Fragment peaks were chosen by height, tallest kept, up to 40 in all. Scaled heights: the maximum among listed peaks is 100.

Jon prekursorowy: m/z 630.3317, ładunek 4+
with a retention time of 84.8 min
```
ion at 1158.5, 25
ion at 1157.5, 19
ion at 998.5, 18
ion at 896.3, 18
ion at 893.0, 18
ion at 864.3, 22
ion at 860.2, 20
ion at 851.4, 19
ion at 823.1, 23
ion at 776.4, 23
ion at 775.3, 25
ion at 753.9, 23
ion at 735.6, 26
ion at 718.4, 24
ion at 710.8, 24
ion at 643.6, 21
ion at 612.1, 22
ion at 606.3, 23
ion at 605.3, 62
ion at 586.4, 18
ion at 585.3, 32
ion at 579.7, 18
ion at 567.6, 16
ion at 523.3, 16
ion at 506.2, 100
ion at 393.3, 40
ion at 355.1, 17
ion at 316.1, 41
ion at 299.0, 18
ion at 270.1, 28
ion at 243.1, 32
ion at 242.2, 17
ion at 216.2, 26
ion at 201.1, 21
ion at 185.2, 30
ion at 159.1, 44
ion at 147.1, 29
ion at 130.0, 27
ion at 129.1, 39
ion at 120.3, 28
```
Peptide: WEVTEMKDTKLPGDLGLVLMSR, 90%
Modifications: none; Chemical formula: C111H184N28O34S2; Monoisotopic mass: 2517.2971 Da; Precursor error: +0.2 ppm; Matched intensity: 36%; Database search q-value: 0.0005; From protein: Calnexin (canx.S, Q7ZXJ1); Taxon: Xenopus laevis; Measured neutral mass: 2517.298 Da; Stretches of unproven order: W1-E2, V3-L11, P12-L15, M20-R22
Ions assigned: 393.3 = y3 | 506.2 = y4 | 605.3 = y5 | 718.4 = y6 | 775.3 = y7 | 579.7 = y11++ | 316.1 = b2 | 1157.5 = y11 or y21-H2O++ | 159.1 = imm W | 606.3 = y5 13C

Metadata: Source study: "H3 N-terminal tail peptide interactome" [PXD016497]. In terms of species, the sample is from Xenopus laevis. Sample details: material: egg extract; extract: biotinylated H3.3 N-terminal tail peptide pull-down, streptavidin beads. Proteolysis was carried out with trypsin. The spectra come from Orbitrap Fusion, and fragmentation was by HCD. Low-resolution MS/MS; allow 0.5 m/z on fragment masses.